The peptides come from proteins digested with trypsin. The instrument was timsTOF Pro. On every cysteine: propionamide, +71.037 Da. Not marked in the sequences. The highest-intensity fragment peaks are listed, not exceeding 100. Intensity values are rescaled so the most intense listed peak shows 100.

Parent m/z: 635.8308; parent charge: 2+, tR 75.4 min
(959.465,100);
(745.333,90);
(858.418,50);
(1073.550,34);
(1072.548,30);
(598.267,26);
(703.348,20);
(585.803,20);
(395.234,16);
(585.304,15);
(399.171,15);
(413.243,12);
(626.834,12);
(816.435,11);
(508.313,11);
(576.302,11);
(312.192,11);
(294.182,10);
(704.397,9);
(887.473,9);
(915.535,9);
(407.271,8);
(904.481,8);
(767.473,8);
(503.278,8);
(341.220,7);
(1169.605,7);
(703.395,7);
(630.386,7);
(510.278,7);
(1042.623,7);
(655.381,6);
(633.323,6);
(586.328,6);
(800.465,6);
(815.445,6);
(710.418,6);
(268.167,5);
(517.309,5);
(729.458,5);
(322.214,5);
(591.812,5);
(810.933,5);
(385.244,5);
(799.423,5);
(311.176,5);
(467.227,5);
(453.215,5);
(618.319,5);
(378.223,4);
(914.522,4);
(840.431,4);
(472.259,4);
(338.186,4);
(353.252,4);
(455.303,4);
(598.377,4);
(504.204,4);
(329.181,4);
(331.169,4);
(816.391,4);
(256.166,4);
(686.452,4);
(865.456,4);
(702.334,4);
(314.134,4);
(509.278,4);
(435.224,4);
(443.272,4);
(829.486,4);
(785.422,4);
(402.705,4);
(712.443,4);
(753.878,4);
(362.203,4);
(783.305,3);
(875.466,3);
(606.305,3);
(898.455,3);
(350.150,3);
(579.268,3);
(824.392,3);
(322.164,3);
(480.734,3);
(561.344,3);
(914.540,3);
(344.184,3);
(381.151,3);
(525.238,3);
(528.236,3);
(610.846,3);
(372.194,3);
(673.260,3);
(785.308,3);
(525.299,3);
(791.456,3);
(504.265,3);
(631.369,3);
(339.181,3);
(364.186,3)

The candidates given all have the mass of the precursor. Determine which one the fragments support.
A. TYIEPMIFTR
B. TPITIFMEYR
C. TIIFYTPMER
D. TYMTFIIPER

Candidate B.

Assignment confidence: 99%
Peak assignments: 338.19 y2, 467.23 y3, 598.27 y4, 745.33 y5, 858.42 y6, 959.47 y7, 1072.55 y8, 1169.61 y9, 585.30 y9^2, 312.19 b3, 413.24 b4, 576.30 y9-H2O^2, 294.18 b3-H2O, 395.23 b4-H2O, 508.31 b5-H2O, 655.38 b6-H2O, 385.24 a4, 626.83 p-H2O^2, 585.80 y9^2 iso1, 1073.55 y8 iso1